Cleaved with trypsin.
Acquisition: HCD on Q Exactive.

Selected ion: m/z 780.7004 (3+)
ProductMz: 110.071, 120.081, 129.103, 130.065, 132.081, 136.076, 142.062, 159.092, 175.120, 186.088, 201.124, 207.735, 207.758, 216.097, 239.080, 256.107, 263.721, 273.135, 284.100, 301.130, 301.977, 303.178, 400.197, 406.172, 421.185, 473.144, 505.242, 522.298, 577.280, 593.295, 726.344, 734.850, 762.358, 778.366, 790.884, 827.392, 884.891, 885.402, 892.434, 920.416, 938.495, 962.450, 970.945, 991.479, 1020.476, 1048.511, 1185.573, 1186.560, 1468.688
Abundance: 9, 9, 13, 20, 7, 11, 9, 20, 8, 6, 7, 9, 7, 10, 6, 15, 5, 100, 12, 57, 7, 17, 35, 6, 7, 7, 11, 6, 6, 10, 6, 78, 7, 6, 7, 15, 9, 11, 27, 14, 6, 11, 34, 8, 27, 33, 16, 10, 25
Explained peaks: 175.120: y1 +R; 303.178: y3 +AG; 892.434: y9; 991.479: y10 +V; 1048.511: y11 +G; 1185.573: y12 +H; 593.295: y12(2+); 1468.688: y15 +PGE; 734.850: y15(2+); 827.392: y17(2+) +GQ; 884.891: y18(2+) +D; 920.416: y19(2+) +A; 970.945: y20(2+) +T; 1020.476: y21(2+) +V; 301.130: b2 +NW; 400.197: b3 +V; 726.344: y15-NH3(2+); 962.450: y20-NH3(2+); 284.100: b2-NH3; 273.135: a2; 186.088: int. GQ; 201.124: int. VT; 421.185: int. PGEH; 110.071: imm. H; 120.081: imm. F; 159.092: imm. W
Candidates, best first: {"NWVTADGQPGEHGVGGFQAEAGR": 0.99}
Precursor mass error: +4.9 ppm
Share of listed intensity explained: 75%